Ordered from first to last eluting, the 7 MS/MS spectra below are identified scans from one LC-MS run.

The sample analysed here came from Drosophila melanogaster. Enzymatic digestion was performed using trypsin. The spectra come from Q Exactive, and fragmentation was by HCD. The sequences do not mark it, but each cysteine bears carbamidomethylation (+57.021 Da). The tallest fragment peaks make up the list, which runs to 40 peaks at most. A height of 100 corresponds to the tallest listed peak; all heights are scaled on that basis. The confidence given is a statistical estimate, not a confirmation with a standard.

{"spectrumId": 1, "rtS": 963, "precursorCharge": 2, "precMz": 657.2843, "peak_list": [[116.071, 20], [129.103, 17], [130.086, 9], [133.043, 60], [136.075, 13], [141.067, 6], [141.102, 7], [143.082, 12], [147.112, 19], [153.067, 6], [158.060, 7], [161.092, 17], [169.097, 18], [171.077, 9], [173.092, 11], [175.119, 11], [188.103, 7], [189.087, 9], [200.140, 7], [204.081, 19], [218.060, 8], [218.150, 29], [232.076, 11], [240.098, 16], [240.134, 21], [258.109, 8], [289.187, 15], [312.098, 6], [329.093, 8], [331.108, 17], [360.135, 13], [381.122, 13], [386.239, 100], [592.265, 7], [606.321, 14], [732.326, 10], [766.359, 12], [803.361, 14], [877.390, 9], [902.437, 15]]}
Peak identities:
y1 147.112
y2 218.150
y3 289.187
y4 386.239
y6 606.321
y7 766.359
b2 189.087
y1-H2O 129.103
y1-NH3 130.086
y2-H2O 200.140
y8-NH3 877.390
b2-H2O 171.077
b3-H2O 331.108
a2 161.092
internal PA-CO 141.102
internal AA 143.082
internal PA 169.097
internal CA-CO 204.081
internal CG 218.060
internal CA 232.076
internal PAA 240.134
internal CAQ 360.135
internal CGY 381.122
immonium C(cam) 133.043
immonium Y 136.075
Proposed sequence: STCAQCGYPAAK, 99%
Backbone bonds with an ion: 7 of 11
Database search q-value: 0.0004

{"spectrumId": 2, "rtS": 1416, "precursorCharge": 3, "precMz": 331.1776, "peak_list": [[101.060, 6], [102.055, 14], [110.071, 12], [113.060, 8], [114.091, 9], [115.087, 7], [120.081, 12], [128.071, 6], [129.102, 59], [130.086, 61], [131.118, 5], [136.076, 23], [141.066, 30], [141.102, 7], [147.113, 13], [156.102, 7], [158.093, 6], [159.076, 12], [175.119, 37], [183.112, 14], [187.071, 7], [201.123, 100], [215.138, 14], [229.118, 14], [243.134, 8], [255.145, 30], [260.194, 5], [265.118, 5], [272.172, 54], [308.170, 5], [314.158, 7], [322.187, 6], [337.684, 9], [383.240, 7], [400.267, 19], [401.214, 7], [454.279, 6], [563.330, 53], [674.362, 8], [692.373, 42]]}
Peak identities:
y1 175.119
y2 272.172
y3 400.267
y4 563.330
y5 692.373
b2 187.071
y1-NH3 158.093
y2-NH3 255.145
y3-NH3 383.240
y5-H2O 674.362
y5-H2O²⁺ 337.684
a2 159.076
internal DL-CO 201.123
internal LE-CO 215.138
internal DL 229.118
internal LE 243.134
immonium E 102.055
immonium Y 136.076
Proposed sequence: ADLEYKPR, 99%
Backbone bonds with an ion: 6 of 7
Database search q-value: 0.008

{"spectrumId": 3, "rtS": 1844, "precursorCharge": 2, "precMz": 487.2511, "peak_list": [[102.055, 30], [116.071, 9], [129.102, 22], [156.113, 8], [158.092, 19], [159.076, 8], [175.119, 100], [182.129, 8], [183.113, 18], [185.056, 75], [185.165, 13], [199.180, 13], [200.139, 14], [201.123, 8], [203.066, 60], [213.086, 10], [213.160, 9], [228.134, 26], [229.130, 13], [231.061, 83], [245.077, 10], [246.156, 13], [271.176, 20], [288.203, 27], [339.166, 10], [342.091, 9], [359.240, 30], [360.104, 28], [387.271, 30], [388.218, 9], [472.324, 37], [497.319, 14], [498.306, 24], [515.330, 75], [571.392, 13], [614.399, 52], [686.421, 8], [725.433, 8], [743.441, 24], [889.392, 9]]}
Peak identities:
y1 175.119
y2 288.203
y3 387.271
y4 515.330
y5 614.399
y6 743.441
b2 231.061
b3 360.104
y1-NH3 158.092
y2-NH3 271.176
y4-H2O 497.319
y4-NH3 498.306
y6-H2O 725.433
b3-H2O 342.091
a2 203.066
internal VI-CO 185.165
internal VQ-CO 200.139
internal VI 213.160
internal VQ 228.134
internal DE 245.077
immonium E 102.055
Proposed sequence: DDEVQVIR, 99%
Backbone bonds with an ion: 6 of 7
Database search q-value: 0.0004

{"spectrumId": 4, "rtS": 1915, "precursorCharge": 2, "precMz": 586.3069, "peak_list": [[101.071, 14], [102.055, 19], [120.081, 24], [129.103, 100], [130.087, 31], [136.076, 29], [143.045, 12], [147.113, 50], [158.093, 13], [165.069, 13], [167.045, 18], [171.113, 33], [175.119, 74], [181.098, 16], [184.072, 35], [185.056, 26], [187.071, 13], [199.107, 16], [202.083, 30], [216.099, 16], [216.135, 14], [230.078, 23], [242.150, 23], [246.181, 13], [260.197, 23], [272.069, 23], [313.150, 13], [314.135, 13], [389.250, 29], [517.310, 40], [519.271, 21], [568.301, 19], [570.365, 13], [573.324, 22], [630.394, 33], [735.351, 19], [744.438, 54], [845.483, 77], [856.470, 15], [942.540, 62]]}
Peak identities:
y1 175.119
y3 389.250
y4 517.310
y5 630.394
y6 744.438
y7 845.483
y8 942.540
b2 230.078
y1-NH3 158.093
a2 202.083
internal PTN 313.150
internal DPT 314.135
immonium Q 101.071
Proposed sequence: NDPTNLQTLR, 99%
Backbone bonds with an ion: 7 of 9
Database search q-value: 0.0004

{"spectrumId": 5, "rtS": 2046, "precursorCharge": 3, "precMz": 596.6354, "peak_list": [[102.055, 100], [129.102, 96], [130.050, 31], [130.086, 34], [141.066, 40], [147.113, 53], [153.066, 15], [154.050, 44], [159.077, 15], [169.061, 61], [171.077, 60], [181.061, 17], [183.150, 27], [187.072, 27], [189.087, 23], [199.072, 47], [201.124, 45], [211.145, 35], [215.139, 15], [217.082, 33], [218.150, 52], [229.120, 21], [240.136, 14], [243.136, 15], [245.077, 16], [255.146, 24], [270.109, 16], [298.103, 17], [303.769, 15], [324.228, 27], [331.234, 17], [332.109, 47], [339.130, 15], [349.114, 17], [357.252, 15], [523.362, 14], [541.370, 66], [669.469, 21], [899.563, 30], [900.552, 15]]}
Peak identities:
y1 147.113
y2 218.150
y3 331.234
y5 541.370
y6 669.469
y8 899.563
b2 187.072
y1-H2O 129.102
y1-NH3 130.086
y2-NH3 201.124
b2-H2O 169.061
b3-H2O 298.103
a1 102.055
a2 159.077
internal PI-CO 183.150
internal ES-CO 189.087
internal ES-H2O 199.072
internal PI 211.145
internal LE-CO 215.139
internal ES 217.082
internal DL 229.120
internal LE 243.136
internal ED 245.077
internal PII 324.228
internal SED 332.109
Proposed sequence: EGESEDLETEKPIIAK, 90%
Backbone bonds with an ion: 7 of 15
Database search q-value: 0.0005

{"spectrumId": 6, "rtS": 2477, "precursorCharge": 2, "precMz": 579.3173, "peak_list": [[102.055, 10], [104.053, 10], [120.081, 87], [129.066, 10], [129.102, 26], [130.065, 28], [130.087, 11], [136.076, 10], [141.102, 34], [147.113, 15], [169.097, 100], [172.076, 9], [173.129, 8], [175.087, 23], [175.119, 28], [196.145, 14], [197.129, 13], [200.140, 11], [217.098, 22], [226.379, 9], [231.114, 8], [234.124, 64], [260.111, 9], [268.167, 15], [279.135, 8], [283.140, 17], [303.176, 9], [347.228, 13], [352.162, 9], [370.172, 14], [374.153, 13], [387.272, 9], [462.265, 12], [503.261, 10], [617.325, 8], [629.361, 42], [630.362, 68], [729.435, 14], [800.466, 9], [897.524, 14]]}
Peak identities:
y1 147.113
y3 347.228
y6 629.361
y1-H2O 129.102
y1-NH3 130.087
a2 234.124
internal PAV 268.167
internal PAN 283.140
internal PANS 370.172
immonium F 120.081
Proposed sequence: NFPAVPANSLK, 90%
Backbone bonds with an ion: 3 of 10
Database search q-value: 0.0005

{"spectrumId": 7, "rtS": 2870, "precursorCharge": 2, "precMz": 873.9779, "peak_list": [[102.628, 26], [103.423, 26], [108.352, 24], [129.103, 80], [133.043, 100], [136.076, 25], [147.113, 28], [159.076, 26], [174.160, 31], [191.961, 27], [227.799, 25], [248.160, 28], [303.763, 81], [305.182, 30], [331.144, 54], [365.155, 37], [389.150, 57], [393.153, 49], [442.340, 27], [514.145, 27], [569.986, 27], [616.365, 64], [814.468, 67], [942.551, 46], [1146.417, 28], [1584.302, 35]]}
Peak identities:
y1 147.113
y2 248.160
y3 305.182
y6 616.365
y8 814.468
b3 331.144
y1-H2O 129.103
internal CLD 389.150
immonium C(cam) 133.043
Proposed sequence: VACLDFVKPTPTLGTK, 90%
Backbone bonds with an ion: 6 of 15
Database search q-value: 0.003